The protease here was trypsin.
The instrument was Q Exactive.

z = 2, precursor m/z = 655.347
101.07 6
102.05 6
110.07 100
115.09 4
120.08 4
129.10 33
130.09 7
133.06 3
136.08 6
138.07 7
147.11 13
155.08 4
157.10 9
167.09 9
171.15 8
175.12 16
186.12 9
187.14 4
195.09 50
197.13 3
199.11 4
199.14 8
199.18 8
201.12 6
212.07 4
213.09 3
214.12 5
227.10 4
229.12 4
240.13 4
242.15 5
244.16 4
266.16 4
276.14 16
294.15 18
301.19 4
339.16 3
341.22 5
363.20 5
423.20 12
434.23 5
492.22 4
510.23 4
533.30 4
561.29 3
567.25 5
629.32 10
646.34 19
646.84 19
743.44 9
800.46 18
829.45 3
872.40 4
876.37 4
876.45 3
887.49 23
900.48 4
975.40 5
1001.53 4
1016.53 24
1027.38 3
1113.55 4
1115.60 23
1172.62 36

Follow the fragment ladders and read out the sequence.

The 2+ precursor ion, m/z 655.347, has neutral mass 1308.679 Da.

We read the y series from the C-terminus, starting from water plus a proton (19.018):
y1 175.12: +156.10 = R
y3 363.20: +188.08 = maybe G + M, or S + T; order not shown
y4 434.23: +71.03 = A
y5 533.30: +99.07 = V
y7 743.44: +210.14 = maybe L/I + P; order not shown
y8 800.46: +57.02 = G
y9 887.49: +87.03 = S
y10 1016.53: +129.04 = E
y11 1115.60: +99.07 = V
y12 1172.62: +57.02 = G
Going from the last y ion to the whole peptide (MH+): 137.07 = H

From the N-terminus, the b series, with one proton (1.007) as its origin:
b2 195.09: +194.08 = maybe G + H; order not shown
b3 294.15: +99.06 = V
b4 423.20: +129.05 = E
b5 510.23: +87.03 = S
b6 567.25: +57.02 = G
b? 876.45: +309.20 = a stretch of undetermined residues

That gives HGVESG<210.14>VA<188.08>R; these steps do not settle the rest.

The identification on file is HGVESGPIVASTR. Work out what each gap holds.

PI weighs 210.137, for the gap of 210.14.
ST weighs 188.080, for the gap of 188.08.
Its calculated mass is 1308.679 Da, and the precursor gives 1308.679.

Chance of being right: 0.99
Peak annotations: 102.05 [imm(E)], 110.07 [imm(H)], 129.10 [int. GV-CO], 155.08 [int. GP], 157.10 [int. GV], 167.09 [a2], 175.12 [y1], 195.09 [b2], 201.12 [int. VE-CO], 229.12 [int. VE], 266.16 [a3], 276.14 [b3-H2O], 294.15 [b3], 363.20 [y3], 423.20 [b4], 434.23 [y4], 492.22 [b5-H2O], 510.23 [b5], 533.30 [y5], 567.25 [b6], 646.34 [precursor-H2O++], 646.84 [precursor-H2O++ M+1], 743.44 [y7], 800.46 [y8], 876.45 [b9], 887.49 [y9], 1016.53 [y10], 1115.60 [y11], 1172.62 [y12]